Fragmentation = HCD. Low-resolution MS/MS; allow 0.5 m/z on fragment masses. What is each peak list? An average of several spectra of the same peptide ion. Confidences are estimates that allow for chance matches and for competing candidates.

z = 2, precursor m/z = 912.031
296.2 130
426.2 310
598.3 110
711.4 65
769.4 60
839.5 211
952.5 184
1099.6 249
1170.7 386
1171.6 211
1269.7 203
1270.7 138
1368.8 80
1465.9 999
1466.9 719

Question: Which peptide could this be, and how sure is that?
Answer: TQKPVVAFIAGLTAPPGR (99%)

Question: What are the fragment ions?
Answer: 1465.9 (y15+), 1466.9 (y15+ isotope), 1170.7 (y12+), 426.2 (y4+), 1099.6 (y11+), 839.5 (y9+), 1171.6 (y12+ isotope), 1269.7 (y13+), 952.5 (y10+), 1270.7 (y13+ isotope), 598.3 (y6+), 1368.8 (y14+), 711.4 (y7+)

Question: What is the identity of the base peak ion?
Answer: What appears at m/z 1465.9 is y15+, namely the last 15 residues (PVVAFIAGLTAPPGR), charge 1+.

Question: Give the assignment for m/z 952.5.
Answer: The ion observed at m/z 952.5 is y10+. It represents the last 10 residues (IAGLTAPPGR), charge 1+.